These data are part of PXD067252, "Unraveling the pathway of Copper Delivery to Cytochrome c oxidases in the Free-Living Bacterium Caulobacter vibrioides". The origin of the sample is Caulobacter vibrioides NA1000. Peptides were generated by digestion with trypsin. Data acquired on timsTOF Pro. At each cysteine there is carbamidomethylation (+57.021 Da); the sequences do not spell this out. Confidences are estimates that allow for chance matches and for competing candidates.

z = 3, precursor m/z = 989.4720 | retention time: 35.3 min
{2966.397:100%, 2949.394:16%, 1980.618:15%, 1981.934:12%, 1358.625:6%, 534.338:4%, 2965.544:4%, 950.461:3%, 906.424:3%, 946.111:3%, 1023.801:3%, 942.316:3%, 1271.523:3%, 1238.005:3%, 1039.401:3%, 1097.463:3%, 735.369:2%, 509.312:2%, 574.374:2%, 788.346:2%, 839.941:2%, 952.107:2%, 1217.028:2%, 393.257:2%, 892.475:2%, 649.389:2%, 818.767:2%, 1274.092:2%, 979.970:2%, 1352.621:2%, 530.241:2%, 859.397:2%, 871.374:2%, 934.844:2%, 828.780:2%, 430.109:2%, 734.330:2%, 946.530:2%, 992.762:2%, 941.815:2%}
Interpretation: LHAVINKPGQFEGFSANYSGDGFSHMR
Estimated probability: 0.60
Observed mass: 2965.394 Da
Annotated peaks:
y(4) 530.241
b(5) 534.338
y(6) 734.330
y(14) 2+ 788.346
b(16)-H2O 2+ 839.941
y(22) 2+ 1217.028
y(25) 2+ 1358.625
precursor 2966.397